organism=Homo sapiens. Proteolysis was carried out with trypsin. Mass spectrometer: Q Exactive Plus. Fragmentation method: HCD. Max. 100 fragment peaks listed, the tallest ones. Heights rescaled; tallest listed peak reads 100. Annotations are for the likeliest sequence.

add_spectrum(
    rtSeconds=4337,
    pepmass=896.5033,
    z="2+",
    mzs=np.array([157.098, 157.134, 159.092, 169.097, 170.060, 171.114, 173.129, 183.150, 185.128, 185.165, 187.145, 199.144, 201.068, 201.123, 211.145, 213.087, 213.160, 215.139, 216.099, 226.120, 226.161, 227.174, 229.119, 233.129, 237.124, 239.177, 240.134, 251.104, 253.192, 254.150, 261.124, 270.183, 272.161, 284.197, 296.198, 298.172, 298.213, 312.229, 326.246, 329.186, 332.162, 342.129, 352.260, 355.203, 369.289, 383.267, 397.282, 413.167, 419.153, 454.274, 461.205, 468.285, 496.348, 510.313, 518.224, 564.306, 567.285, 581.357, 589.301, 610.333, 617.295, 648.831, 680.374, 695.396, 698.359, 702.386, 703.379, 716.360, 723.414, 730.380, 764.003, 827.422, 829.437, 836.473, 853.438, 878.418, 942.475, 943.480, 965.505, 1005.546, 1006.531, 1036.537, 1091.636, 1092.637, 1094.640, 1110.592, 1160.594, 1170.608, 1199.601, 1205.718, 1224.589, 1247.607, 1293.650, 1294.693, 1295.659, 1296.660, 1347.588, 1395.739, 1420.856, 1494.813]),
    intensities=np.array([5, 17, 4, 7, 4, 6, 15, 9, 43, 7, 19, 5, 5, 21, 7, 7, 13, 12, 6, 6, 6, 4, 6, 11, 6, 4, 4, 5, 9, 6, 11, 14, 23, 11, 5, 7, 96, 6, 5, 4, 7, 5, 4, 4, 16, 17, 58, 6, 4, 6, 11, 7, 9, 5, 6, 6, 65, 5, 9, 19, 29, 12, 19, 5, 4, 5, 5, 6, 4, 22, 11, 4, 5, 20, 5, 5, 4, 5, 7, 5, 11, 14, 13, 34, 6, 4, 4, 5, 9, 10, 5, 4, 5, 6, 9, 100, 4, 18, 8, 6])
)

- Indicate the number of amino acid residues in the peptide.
  Peptide length = 17 residues.

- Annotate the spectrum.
  y2 +AK[Label:13C(6)15N(2)] = 226.161, y3 +E = 355.203, y5 +PD = 567.285, y6 +I = 680.374, y8 +GV = 836.473, y9 +E = 965.505, y10 +A = 1036.537, y11 +Y = 1199.601, y12 +P = 1296.660, y12^2 = 648.831, y13 +V = 1395.739, y13^2 = 698.359, y14 +V = 1494.813, b2 +AL = 185.128, b3 +I = 298.213, b4 +V = 397.282, b5 +V = 496.348, b11-H2O = 1094.640, a2 = 157.134, a4 = 369.289, internal GV = 157.098, internal IP-CO = 183.150, internal IV-CO = 185.165, internal VV = 199.144, internal IP = 211.145, internal PD = 213.087, internal IV = 213.160, internal LI = 227.174, internal PY-CO = 233.129, internal PY = 261.124, internal GVI = 270.183, internal VVP = 296.198, internal IVV = 312.229, internal LIV = 326.246, internal PYA = 332.162, internal PDE = 342.129, internal PDEA = 413.167, internal PYAE = 461.205, internal PYAEG = 518.224, internal PYAEGV = 617.295

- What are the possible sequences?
  ALIVVPYAEGVIPDEAK[Label:13C(6)15N(2)]
How sure: 0.99

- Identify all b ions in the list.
  b2, b3, b4 and b5.